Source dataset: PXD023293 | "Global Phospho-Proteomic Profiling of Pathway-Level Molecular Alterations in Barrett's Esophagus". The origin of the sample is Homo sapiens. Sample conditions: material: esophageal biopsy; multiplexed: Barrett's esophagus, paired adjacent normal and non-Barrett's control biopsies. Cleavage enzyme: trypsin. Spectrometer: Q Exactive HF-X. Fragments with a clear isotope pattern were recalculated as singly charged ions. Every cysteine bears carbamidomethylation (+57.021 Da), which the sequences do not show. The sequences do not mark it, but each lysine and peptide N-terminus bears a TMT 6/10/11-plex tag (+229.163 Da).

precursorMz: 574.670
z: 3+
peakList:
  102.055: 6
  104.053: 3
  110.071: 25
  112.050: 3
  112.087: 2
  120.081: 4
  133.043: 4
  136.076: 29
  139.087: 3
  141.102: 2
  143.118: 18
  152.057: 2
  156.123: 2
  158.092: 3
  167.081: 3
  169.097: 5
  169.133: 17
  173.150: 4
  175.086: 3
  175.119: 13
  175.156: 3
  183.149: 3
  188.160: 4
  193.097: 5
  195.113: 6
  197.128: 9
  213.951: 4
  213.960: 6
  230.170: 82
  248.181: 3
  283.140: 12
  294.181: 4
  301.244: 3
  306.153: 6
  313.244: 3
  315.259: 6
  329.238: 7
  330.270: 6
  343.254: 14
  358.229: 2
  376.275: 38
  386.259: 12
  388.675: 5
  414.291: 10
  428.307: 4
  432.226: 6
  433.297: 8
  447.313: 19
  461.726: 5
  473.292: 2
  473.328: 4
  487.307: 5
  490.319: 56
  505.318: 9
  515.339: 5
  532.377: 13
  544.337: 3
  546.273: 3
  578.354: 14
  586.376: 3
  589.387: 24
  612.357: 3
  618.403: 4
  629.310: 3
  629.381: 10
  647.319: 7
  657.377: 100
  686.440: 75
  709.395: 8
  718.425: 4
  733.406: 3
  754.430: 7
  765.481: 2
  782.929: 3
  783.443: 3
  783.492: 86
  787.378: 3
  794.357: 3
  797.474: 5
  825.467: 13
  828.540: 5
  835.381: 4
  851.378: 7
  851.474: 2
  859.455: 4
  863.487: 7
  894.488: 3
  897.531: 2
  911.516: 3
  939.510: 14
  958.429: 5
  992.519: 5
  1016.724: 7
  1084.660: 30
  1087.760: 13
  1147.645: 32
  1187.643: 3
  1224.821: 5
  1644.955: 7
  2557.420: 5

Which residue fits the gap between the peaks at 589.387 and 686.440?
It works out to 97.053, which fits proline (P) (residue mass 97.053).

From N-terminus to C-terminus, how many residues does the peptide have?
The peptide is 13 residues long.

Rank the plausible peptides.
IAENPANPPVGGK
Confidence in the match: 99%

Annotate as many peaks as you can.
102.055 (imm. E), 141.102 (internal PA-CO), 169.097 (internal PA), 169.133 (internal PV-CO), 195.113 (internal PP), 197.128 (internal PV), 230.170 (whole tag), 283.140 (internal NPA), 294.181 (internal PPV), 315.259 (a1), 343.254 (b1), 376.275 (y1), 414.291 (b2), 433.297 (y2), 473.292 (y3-NH3), 490.319 (y3), 515.339 (a3), 589.387 (y4), 629.381 (a4), 657.377 (b4), 686.440 (y5), 754.430 (b5), 783.492 (y6), 797.474 (a6), 825.467 (b6), 897.531 (y7), 911.516 (a7), 939.510 (b7)

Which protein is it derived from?
WASH complex subunit 2A (WASHC2A, Q641Q2), residues 1154 to 1166 (other genes whose proteins hold it: 1).

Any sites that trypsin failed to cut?
No missed sites.